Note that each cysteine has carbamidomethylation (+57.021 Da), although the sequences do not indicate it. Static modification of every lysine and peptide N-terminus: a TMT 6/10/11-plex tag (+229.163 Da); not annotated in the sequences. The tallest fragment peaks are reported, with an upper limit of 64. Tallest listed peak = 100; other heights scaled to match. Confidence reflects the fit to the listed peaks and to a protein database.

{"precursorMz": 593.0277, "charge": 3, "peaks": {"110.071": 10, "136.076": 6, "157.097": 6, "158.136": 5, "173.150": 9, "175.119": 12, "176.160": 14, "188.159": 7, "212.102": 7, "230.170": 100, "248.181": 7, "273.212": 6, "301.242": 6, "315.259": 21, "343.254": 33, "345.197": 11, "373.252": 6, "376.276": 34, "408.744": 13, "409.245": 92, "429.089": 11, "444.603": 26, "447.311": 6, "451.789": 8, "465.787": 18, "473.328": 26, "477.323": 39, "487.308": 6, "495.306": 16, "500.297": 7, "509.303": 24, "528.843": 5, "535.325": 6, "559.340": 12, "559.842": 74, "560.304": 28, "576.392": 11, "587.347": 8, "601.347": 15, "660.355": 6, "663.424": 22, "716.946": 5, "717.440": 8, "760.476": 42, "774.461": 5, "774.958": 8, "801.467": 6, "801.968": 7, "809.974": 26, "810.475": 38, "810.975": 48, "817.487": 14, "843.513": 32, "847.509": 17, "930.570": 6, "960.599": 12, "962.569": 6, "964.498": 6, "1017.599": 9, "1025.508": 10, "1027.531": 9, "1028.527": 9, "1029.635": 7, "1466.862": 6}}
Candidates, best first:
1. DKDISPSVTK | 0.99
Modifications: only the fixed ones
Formula: C70[13C]12H140N15[15N]3O24
Precursor error: +0.6 ppm
Matched intensity: 44%
Bond coverage: 8 of 9
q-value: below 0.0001
Order not shown by the fragments: K2-D3
Peaks accounted for: {"230.170": "intact tag", "409.245": "b3++", "760.476": "y5", "477.323": "y2", "376.276": "y1", "509.303": "b5++", "663.424": "y4", "465.787": "b4++", "847.509": "y6", "601.347": "b7++", "817.487": "b3", "960.599": "y7", "345.197": "b1", "576.392": "y3", "1017.599": "b5", "587.347": "prec-NH3+++", "500.297": "b5-H2O++", "930.570": "b4", "716.946": "y9++"}

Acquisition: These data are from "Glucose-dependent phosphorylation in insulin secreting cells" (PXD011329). The sample under study is from Rattus norvegicus. Recorded for this sample: strain: INS-1E; material: cell lysate; medium: Krebs-Ringer bicarbonate HEPES buffer; multiplexed conditions: high glucose 16.7 mM and low glucose 2.5 mM at 5, 30 and 60 min. Enzyme: trypsin. MS used: LTQ Orbitrap Elite.